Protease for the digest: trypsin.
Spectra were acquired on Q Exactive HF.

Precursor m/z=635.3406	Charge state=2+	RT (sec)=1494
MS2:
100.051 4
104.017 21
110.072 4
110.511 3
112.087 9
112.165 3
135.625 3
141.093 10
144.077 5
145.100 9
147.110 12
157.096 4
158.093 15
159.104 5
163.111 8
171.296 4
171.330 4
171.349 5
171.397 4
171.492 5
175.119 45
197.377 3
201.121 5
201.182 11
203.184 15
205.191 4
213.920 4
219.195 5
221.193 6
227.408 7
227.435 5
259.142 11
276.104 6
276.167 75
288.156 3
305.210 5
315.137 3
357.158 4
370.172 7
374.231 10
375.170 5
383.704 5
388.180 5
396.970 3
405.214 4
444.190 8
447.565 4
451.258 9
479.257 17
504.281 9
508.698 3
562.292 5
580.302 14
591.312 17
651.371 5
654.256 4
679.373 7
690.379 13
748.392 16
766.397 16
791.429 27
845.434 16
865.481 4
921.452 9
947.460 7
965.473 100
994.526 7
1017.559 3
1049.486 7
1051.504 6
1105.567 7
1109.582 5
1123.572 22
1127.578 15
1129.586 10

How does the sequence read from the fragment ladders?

The precursor is at m/z 635.3406, its charge is 2+, and its neutral mass is 1268.667 Da.

y series read C-terminus first; origin at water plus a proton (19.018):
y1 175.119: +156.101 = R
y2 276.167: +101.048 = T
y3 405.214: +129.047 = E
y4 504.281: +99.067 = V
y5 591.312: +87.031 = S
y6 690.379: +99.067 = V
y7 791.429: +101.050 = T
From the final y ion to the full peptide (MH+): 478.24 = a stretch of undetermined residues

b fragments, read from the N-terminus, starting with one proton (1.007):
b? 479.257: +478.250 = maybe S + S, after taking off the terminal +304.21
b? 580.302: +101.045 = T
b? 679.373: +99.071 = V
b? 766.397: +87.024 = S
b? 865.481: +99.084 = V
b? 994.526: +129.045 = E
Remainder from the last b ion to MH+ minus water: 257.14 = maybe R + T; order not shown

Together the steps give [478.250]TVSVETR, with each open stretch written as its mass.

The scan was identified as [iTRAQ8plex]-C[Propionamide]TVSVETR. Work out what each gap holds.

The gap of 478.250 is [iTRAQ8plex]-C[Propionamide], calculated 478.252.
Peptide mass: 1268.670 Da (calculated).

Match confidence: fairly confident
Fragment annotation: 112.087 [imm. R-NH3] | 158.093 [y1-NH3] | 175.119 [y1] | 259.142 [y2-NH3] | 276.167 [y2] | 288.156 [int(TVS)] | 388.180 [y3-NH3] | 405.214 [y3] | 451.258 [a1] | 479.257 [b1] | 504.281 [y4] | 562.292 [b2-H2O] | 580.302 [b2] | 591.312 [y5] | 651.371 [a3] | 679.373 [b3] | 690.379 [y6] | 748.392 [b4-H2O] | 766.397 [b4] | 791.429 [y7] | 865.481 [b5] | 994.526 [b6]